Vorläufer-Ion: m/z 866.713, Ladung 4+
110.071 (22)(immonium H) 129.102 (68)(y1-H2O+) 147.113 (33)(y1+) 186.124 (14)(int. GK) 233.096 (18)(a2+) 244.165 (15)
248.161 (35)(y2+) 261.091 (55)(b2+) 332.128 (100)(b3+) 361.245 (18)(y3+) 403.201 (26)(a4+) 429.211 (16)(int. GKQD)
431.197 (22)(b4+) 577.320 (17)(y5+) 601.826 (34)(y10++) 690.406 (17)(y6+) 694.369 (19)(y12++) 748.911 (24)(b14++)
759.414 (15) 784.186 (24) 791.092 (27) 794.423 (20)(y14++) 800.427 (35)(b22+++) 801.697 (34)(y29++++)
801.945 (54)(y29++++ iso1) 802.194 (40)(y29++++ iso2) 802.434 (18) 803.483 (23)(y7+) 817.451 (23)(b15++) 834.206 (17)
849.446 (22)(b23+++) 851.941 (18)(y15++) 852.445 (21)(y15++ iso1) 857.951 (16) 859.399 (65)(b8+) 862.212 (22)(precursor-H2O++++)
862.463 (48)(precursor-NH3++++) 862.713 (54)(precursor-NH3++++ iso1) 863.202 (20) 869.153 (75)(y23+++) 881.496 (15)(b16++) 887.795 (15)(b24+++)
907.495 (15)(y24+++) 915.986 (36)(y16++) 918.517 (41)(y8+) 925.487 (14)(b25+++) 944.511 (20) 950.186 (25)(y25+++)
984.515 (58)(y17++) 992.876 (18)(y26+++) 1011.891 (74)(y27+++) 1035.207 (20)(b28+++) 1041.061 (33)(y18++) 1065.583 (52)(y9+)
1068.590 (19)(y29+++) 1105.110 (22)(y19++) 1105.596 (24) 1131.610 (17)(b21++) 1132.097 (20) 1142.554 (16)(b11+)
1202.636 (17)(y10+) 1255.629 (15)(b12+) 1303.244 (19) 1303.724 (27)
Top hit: MEAVGKQDPSVIKLHKDSINAHFDILSELTK [confident]
PTMs: none
Elemental formula: C153H251N41O48S
Explained intensity: 86%
Bonds covered: 24 of 30
Source protein: DUF2193 domain-containing protein (MMP0961, Q6LYM9)
Location: 46-76
Taxon: Methanococcus maripaludis
Neutral mass: 3462.823 Da
Order taken from the database: M1-E2, P9-V11, S18-I19, N20-A21, S27-E28

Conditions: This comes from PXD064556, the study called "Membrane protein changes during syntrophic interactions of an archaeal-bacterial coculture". The study covers Nitratidesulfovibrio vulgaris str. Hildenborough and Methanococcus maripaludis S2. The sample: treatment: monoculture; material: whole cells; medium: CCMA medium, anaerobic, 37 °C; time: stationary phase. The protein sample was treated with trypsin for digestion. Mass spectrometer Orbitrap Exploris 480, fragmentation HCD.